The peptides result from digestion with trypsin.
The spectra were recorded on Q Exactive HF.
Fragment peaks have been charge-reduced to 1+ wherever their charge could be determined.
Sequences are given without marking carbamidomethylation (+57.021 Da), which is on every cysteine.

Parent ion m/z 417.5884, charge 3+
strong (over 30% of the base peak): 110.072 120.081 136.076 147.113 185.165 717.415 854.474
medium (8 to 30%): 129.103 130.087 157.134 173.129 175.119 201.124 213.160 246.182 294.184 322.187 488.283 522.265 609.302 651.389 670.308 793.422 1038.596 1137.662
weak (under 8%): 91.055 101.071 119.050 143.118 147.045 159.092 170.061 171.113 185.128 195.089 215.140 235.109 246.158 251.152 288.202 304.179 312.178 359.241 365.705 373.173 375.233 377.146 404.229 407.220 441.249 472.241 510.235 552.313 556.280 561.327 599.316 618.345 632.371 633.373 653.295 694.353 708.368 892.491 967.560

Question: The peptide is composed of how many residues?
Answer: Length: 12 residues.

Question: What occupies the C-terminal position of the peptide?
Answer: Lysine, symbol K.

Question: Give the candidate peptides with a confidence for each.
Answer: LVALHGVSEVVK (prob. 99%)

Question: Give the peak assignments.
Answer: y8+ (854.474); a2+ (185.165); immonium H (110.072); y7+ (717.415); y1+ (147.113); y1-H2O+ (129.103); int AL-CO (157.134); y1-NH3+ (130.087); y3++ (173.129); y10+ (1038.596); y2+ (246.182); y6-NH3++ (322.187); y11+ (1137.662); b2+ (213.160); y9+ (967.560); int VA (171.113); int LH (251.152); y5+ (561.327); int VA-CO (143.118); int HG (195.089); int GVSE (373.173); int AL (185.128)

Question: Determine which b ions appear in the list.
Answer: b2.

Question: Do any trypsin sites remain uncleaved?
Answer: There are none.

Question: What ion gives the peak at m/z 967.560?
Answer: Ion y9+ is the peak at m/z 967.560: the last 9 residues (LHGVSEVVK), charge 1+.